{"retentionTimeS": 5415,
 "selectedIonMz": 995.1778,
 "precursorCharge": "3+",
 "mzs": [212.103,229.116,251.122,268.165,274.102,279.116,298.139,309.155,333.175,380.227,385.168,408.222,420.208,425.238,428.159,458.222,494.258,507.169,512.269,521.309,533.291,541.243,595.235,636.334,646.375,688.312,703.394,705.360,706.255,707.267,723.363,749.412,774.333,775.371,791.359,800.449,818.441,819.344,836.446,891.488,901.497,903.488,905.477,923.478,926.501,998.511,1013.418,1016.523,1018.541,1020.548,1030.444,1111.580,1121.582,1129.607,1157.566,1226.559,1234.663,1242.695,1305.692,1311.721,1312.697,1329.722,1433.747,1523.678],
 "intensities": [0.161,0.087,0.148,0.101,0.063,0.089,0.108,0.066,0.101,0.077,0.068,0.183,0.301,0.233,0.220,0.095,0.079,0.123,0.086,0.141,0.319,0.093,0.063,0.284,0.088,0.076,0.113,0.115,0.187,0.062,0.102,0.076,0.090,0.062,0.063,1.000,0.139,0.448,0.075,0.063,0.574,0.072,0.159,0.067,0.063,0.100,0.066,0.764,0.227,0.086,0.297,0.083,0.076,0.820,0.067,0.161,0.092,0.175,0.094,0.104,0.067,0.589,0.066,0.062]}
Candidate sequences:
- FMC(+125.05)AQLPNPVLDSISIIDTPGILSGEK (confidence 0.99)
Mods: N-ethylmaleimide on C3 | Chemical formula: C133H215N31O42S2 | Monoisotopic mass: 2982.5082 Da | Precursor error: +1.1 ppm | Intensity explained: 74% | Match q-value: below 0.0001 | Taxon: Rattus norvegicus | Measured neutral mass: 2982.512 Da
Fragment matches: y3 +GEK 333.175; y4 +S 420.208; y5 +L 533.291; y6 +I 646.375; y7 +G 703.394; y8 +P 800.449; y9 +T 901.497; y10 +D 1016.523; y11 +I 1129.607; y12 +I 1242.695; y13 +S 1329.722; b2 +FM 279.116; b3 +C(+125.05) 507.169; b6 +AQL 819.344; b8 +PN 1030.444; b10 +PV 1226.559; y10-H2O 998.511; y13-H2O 1311.721; y13-NH3 1312.697; b8-NH3 1013.418; a2 251.122; a6 791.359; internal PN 212.103; internal LD 229.116; internal PGI 268.165; internal PNP 309.155; internal PNPV 408.222; internal PVLD 425.238; internal C(+125.05)AQ 428.159; internal PVLDS 512.269; internal PNPVL 521.309; internal C(+125.05)AQL 541.243; internal PNPVLD 636.334
Apparently also in the isolation window: SGELAVQALEQFATVVEAK/2 at m/z 995.53, with b3 274.102; b5 458.222; y10 1121.582; y11 1234.663; y12 1305.692

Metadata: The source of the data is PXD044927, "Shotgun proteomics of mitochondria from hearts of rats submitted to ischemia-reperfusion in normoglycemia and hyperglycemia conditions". The biological source of the sample is Rattus norvegicus. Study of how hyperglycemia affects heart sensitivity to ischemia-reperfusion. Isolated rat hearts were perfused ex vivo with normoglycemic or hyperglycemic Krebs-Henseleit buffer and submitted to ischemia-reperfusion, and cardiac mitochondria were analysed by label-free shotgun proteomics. Conditions of this sample: material: cardiac mitochondria; treatment: ex vivo ischemia-reperfusion; medium: hyperglycemic Krebs-Henseleit buffer. The peptides result from digestion with trypsin. The measurements were made on Q Exactive HF.